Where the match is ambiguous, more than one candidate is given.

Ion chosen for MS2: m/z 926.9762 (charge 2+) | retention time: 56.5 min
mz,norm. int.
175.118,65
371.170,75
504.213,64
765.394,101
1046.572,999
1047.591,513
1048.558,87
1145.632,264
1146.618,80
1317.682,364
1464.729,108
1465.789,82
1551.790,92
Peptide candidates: {"FGPSFGDVPALYLWQR": "probable, 90%"}
Modified residues: none
Elemental formula: C90H125N21O22
Monoisotopic mass: 1851.9308 Da
Intensity explained: 71%
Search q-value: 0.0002
Organism: Amycolatopsis mediterranei
Order not fixed by the main ion series: F1-P3, G6-D7, P9-L11, Y12-Q15
Fragment assignments: y1 +R 175.118 | y5 765.394 | y8 +PAL 1046.572 | y9 +V 1145.632 | y11 +GD 1317.682 | y12 +F 1464.729 | y13 +S 1551.790 | b4-H2O 371.170

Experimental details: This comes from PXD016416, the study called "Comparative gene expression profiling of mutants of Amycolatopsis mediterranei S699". This one is from Amycolatopsis mediterranei S699. Experimental condition: material: cells. Enzyme used for proteolysis: trypsin. Acquisition was done on Q Exactive.